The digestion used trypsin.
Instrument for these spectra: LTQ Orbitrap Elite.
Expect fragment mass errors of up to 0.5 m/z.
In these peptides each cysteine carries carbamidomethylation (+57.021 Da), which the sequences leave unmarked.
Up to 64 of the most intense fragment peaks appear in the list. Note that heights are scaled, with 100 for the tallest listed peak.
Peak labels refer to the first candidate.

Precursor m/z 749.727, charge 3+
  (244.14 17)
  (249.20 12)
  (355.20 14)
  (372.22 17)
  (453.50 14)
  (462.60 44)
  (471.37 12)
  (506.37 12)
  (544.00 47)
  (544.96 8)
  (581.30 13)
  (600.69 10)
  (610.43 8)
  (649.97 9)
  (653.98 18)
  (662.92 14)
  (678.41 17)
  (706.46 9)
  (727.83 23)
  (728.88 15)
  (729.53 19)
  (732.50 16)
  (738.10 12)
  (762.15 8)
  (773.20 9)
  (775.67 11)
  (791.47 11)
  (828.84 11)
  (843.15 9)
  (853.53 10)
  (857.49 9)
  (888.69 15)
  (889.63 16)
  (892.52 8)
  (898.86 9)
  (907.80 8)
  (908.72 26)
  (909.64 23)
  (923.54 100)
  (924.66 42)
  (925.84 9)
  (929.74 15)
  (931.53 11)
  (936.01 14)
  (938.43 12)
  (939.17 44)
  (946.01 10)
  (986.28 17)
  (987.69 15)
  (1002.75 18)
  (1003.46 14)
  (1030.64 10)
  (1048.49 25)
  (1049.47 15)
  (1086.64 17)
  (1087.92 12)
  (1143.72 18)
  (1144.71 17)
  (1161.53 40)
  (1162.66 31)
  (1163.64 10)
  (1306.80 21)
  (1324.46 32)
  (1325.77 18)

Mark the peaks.
  244.14 y_2
  372.22 y_3
  471.37 y_4
  923.54 y_8
  462.60 y_8²⁺
  1086.64 y_9
  544.00 y_9²⁺
  649.97 y_11²⁺
  678.41 y_12²⁺
  986.28 y_17²⁺
  791.47 b_6
  1048.49 b_9
  1161.53 b_10
  581.30 b_10²⁺
  662.92 b_11²⁺
  938.43 b_16²⁺
  1002.75 b_17²⁺
  355.20 y_3-NH3
  653.98 b_11-H2O²⁺
  249.20 a_2
  924.66 y_8 isotope
  1049.47 b_9 isotope
  1162.66 b_10 isotope

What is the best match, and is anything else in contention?
LYTSYYTGVLYPNQLVQPK [0.99]

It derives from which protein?
Tetratricopeptide repeat (Tb06.4F7.470, Q585Z1), residues 29 to 47.

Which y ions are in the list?
y2, y3, y4, y8, y9, y11, y12 and y17.

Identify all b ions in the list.
b6, b9, b10, b11, b16 and b17.

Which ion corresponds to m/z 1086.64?
m/z: 1086.64 | Ion: y_9 | Description: the last 9 residues (YPNQLVQPK), charge 1+